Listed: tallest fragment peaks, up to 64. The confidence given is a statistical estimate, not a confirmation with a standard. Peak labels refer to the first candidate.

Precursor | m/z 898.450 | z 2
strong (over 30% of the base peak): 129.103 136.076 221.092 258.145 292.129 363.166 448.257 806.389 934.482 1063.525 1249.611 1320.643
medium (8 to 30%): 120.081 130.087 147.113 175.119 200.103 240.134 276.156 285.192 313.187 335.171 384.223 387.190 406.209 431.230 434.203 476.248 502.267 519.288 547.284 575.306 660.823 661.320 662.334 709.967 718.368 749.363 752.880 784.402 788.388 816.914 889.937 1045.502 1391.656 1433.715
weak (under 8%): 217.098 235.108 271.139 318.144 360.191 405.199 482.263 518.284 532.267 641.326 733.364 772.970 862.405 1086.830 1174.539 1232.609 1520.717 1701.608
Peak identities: 129.10 = y1-H2O; 130.09 = y1-NH3; 136.08 = immonium Y; 147.11 = y1; 200.10 = int. GAA; 221.09 = b2; 258.15 = y2-H2O; 276.16 = y2; 292.13 = b3; 313.19 = int. GAAL; 335.17 = a4; 363.17 = b4; 387.19 = y3-H2O; 405.20 = y3; 448.26 = a5; 476.25 = b5; 518.28 = y4; 519.29 = a6; 532.27 = y10++; 547.28 = b6; 575.31 = y5; 660.82 = y12++; 661.32 = y12++ isotope; 662.33 = y6; 733.36 = b7; 749.36 = y7; 752.88 = y14++; 788.39 = y8-H2O; 806.39 = y8; 816.91 = y16++; 862.41 = b8; 889.94 = p-NH3++; 934.48 = y9; 1045.50 = y10-H2O; 1063.53 = y10; 1249.61 = y11; 1320.64 = y12; 1433.72 = y13; 1520.72 = b15
Likeliest peptide: YGAALAWEKGSSGLEEK [99%]
Source protein: Complement component C6 (C6, P13671)
Protein's organism: Homo sapiens
Order taken from the database: none

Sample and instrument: The material is from Homo sapiens. Fragmentation: HCD.